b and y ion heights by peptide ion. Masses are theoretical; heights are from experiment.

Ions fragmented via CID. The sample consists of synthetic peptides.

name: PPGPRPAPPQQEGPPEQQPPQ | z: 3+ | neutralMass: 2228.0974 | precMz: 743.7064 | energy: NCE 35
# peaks
- [1556.734,14] [y14]
- [1309.665,3] [b13]
- [1252.643,7] [b12]
- [1234.570,9] [y11]
- [1123.601,6] [b11]
- [1106.511,20] [y10]
- [1066.530,3] [y20^2+]
- [1018.003,19] [y19^2+]
- [995.542,11] [b10]
- [989.492,18] [y18^2+]
- [977.469,53] [y9]
- [920.447,72] [y8]
- [880.939,309] [b17^2+]
- [867.484,22] [b9]
- [823.394,21] [y7]
- [816.910,20] [b16^2+]
- [770.431,12] [b8]
- [752.389,7] [b15^2+]
- [726.342,999] [y6]
- [703.862,49] [b14^2+]
- [673.378,95] [b7]
- [655.336,226] [b13^2+]
- [626.825,156] [b12^2+]
- [602.341,54] [b6]
- [597.299,143] [y5]
- [562.304,69] [b11^2+]
- [505.288,17] [b5]
- [498.275,43] [b10^2+]
- [469.241,86] [y4]
- [434.245,7] [b9^2+]
- [349.187,19] [b4]
- [341.182,933] [y3]
- [337.193,112] [b7^2+]
- [253.148,9] [b5^2+]
- [252.134,8] [b3]
- [244.129,128] [y2]

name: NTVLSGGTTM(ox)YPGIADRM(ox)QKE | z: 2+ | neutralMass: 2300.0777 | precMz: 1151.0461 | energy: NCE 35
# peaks
- [1986.926,68] [y18]
- [1897.878,42] [b18]
- [1873.842,158] [y17]
- [1786.810,155] [y16]
- [1750.843,64] [b17]
- [1729.788,82] [y15]
- [1672.767,52] [y14]
- [1594.742,317] [b16]
- [1571.719,155] [y13]
- [1479.715,53] [b15]
- [1470.672,125] [y12]
- [1408.678,164] [b14]
- [1323.636,525] [y11]
- [1295.594,40] [b13]
- [1238.572,7] [b12]
- [1160.573,999] [y10]
- [1094.025,76] [y20^2+]
- [1077.520,510] [b20^2+]
- [1063.520,147] [y9]
- [1043.501,367] [y19^2+]
- [1013.472,537] [b19^2+]
- [1006.499,91] [y8]
- [993.967,110] [y18^2+]
- [978.456,117] [b10]
- [949.443,340] [b18^2+]
- [893.415,618] [y7]
- [865.398,146] [y15^2+]
- [831.421,106] [b9]
- [822.377,240] [y6]
- [786.363,40] [y13^2+]
- [730.373,56] [b8]
- [707.350,823] [y5]
- [662.322,14] [y11^2+]
- [629.325,42] [b7]
- [580.790,17] [y10^2+]
- [572.304,29] [b6]
- [551.249,53] [y4]
- [515.282,65] [b5]
- [428.250,55] [b4]
- [404.214,27] [y3]

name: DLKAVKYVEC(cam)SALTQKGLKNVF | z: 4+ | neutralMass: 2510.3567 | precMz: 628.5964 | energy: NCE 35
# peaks
- [1706.878,1] [b15]
- [1578.820,5] [b14]
- [1477.772,13] [b13]
- [1465.783,3] [y13]
- [1364.688,21] [b12]
- [1305.753,8] [y12]
- [1293.651,9] [b11]
- [1218.720,14] [y11]
- [1206.619,19] [b10]
- [1198.672,9] [y21^2+]
- [1173.646,7] [b21^2+]
- [1147.683,37] [y10]
- [1078.083,21] [y19^2+]
- [1067.090,76] [b19^2+]
- [1046.588,133] [b9]
- [1042.564,34] [y18^2+]
- [1034.599,130] [y9]
- [1003.043,449] [b18^2+]
- [993.030,74] [y17^2+]
- [946.501,153] [b17^2+]
- [933.552,64] [y8]
- [928.982,618] [y16^2+]
- [917.545,196] [b8]
- [853.943,292] [b15^2+]
- [847.451,599] [y15^2+]
- [818.477,196] [b7]
- [805.493,436] [y7]
- [799.451,264] [y21^3+]
- [797.917,709] [y14^2+]
- [789.913,265] [b14^2+]
- [782.767,775] [b21^3+]
- [749.744,840] [b20^3+]
- [739.390,626] [b13^2+]
- [733.395,999] [y13^2+]
- [711.729,434] [b19^3+]
- [682.848,569] [b12^2+]
- [677.398,953] [y6]
- [669.031,334] [b18^3+]
- [662.356,256] [y17^3+]
- [655.414,366] [b6]
- [653.380,427] [y12^2+]
- [647.329,141] [b11^2+]
- [631.336,70] [b17^3+]
- [620.377,17] [y5]
- [619.657,42] [y16^3+]
- [574.345,247] [y10^2+]
- [565.303,200] [y15^3+]
- [532.280,146] [y14^3+]
- [527.319,889] [b5]
- [523.798,268] [b9^2+]
- [507.293,195] [y4]
- [493.262,40] [b13^3+]
- [489.266,123] [y13^3+]
- [467.279,104] [y8^2+]
- [459.276,222] [b8^2+]
- [455.567,70] [b12^3+]
- [428.250,306] [b4]
- [409.742,98] [b7^2+]
- [406.912,17] [y11^3+]
- [403.250,114] [y7^2+]
- [383.233,29] [y10^3+]
- [379.198,53] [y3]
- [357.213,94] [b3]
- [349.534,10] [b9^3+]
- [345.538,31] [y9^3+]
- [339.203,97] [y6^2+]
- [328.211,37] [b6^2+]
- [306.520,9] [b8^3+]
- [273.497,11] [b7^3+]
- [269.169,13] [y7^3+]
- [265.155,97] [y2]
- [264.163,26] [b5^2+]
- [254.150,29] [y4^2+]
- [229.118,98] [b2]
- [219.143,6] [b6^3+]
- [214.629,65] [b4^2+]
- [179.110,2] [b3^2+]

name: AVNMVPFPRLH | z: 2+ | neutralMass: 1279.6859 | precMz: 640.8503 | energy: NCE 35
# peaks
- [1209.656,1] [y10]
- [1125.624,135] [b10]
- [1110.588,4] [y9]
- [1012.540,17] [b9]
- [996.545,33] [y8]
- [865.504,71] [y7]
- [856.439,19] [b8]
- [766.436,999] [y6]
- [759.386,33] [b7]
- [669.383,30] [y5]
- [612.317,543] [b6]
- [605.332,123] [y10^2+]
- [563.315,41] [b10^2+]
- [555.797,109] [y9^2+]
- [522.315,104] [y4]
- [515.265,246] [b5]
- [433.256,24] [y7^2+]
- [425.262,13] [y3]
- [416.196,190] [b4]
- [383.722,19] [y6^2+]
- [285.156,67] [b3]
- [269.161,31] [y2]

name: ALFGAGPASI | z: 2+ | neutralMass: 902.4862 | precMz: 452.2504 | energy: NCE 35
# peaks
- [832.456,1] [y9]
- [772.399,144] [b9]
- [719.372,48] [y8]
- [685.367,79] [b8]
- [614.330,9] [b7]
- [572.304,121] [y7]
- [517.277,29] [b6]
- [515.282,26] [y6]
- [460.255,454] [b5]
- [444.245,999] [y5]
- [389.218,36] [b4]
- [387.224,76] [y4]
- [332.197,79] [b3]
- [290.171,4] [y3]
- [219.134,76] [y2]
- [185.128,28] [b2]
- [132.102,35] [y1]

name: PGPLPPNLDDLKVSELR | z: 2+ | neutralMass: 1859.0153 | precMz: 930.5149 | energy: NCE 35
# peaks
- [1762.970,3] [y16]
- [1685.911,30] [b16]
- [1608.896,13] [y14]
- [1572.827,67] [b15]
- [1495.812,999] [y13]
- [1443.784,9] [b14]
- [1398.759,167] [y12]
- [1356.752,24] [b13]
- [1301.706,44] [y11]
- [1257.684,32] [b12]
- [1187.663,53] [y10]
- [1129.589,18] [b11]
- [1074.579,73] [y9]
- [1016.505,143] [b10]
- [959.552,188] [y8]
- [901.478,148] [b9]
- [881.989,99] [y16^2+]
- [853.478,198] [y15^2+]
- [844.525,235] [y7]
- [843.459,27] [b16^2+]
- [804.951,36] [y14^2+]
- [786.451,38] [b8]
- [731.441,51] [y6]
- [722.396,11] [b14^2+]
- [699.883,76] [y12^2+]
- [678.880,6] [b13^2+]
- [673.367,19] [b7]
- [651.357,17] [y11^2+]
- [629.346,13] [b12^2+]
- [603.346,48] [y5]
- [594.335,3] [y10^2+]
- [559.324,9] [b6]
- [537.793,20] [y9^2+]
- [504.278,49] [y4]
- [480.280,3] [y8^2+]
- [462.271,46] [b5]
- [417.246,7] [y3]
- [365.218,107] [b4]
- [288.203,49] [y2]

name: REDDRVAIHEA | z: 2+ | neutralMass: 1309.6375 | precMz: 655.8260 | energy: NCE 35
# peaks
- [1154.544,50] [y10]
- [1092.554,25] [b9]
- [1025.501,62] [y9]
- [955.496,67] [b8]
- [910.474,527] [y8]
- [842.411,4] [b7]
- [795.447,739] [y7]
- [771.374,54] [b6]
- [672.306,50] [b5]
- [639.346,142] [y6]
- [611.302,999] [b10^2+]
- [577.775,96] [y10^2+]
- [546.781,744] [b9^2+]
- [540.278,83] [y5]
- [516.205,804] [b4]
- [513.254,31] [y9^2+]
- [478.251,41] [b8^2+]
- [469.241,41] [y4]
- [455.741,28] [y8^2+]
- [421.709,60] [b7^2+]
- [401.178,528] [b3]
- [398.227,19] [y7^2+]
- [386.191,6] [b6^2+]
- [356.156,105] [y3]
- [336.657,16] [b5^2+]
- [320.177,43] [y6^2+]
- [286.151,60] [b2]

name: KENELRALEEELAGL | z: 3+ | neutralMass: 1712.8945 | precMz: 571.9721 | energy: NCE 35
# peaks
- [1100.595,1] [y10]
- [1083.579,1] [b9]
- [954.537,2] [b8]
- [944.494,1] [y9]
- [873.456,1] [y8]
- [841.453,1] [b7]
- [791.907,787] [b14^2+]
- [770.416,2] [b6]
- [763.396,999] [b13^2+]
- [760.372,5] [y7]
- [728.886,301] [y13^2+]
- [727.878,340] [b12^2+]
- [671.864,49] [y12^2+]
- [671.336,66] [b11^2+]
- [631.330,6] [y6]
- [614.314,2] [b5]
- [607.343,25] [y11^2+]
- [606.815,25] [b10^2+]
- [550.801,15] [y10^2+]
- [542.293,22] [b9^2+]
- [502.287,10] [y5]
- [501.230,8] [b4]
- [477.772,11] [b8^2+]
- [421.230,4] [b7^2+]
- [385.711,4] [b6^2+]
- [373.245,19] [y4]
- [372.188,2] [b3]
- [307.661,1] [b5^2+]
- [260.160,53] [y3]
- [258.145,2] [b2]
- [251.119,1] [b4^2+]
- [189.123,126] [y2]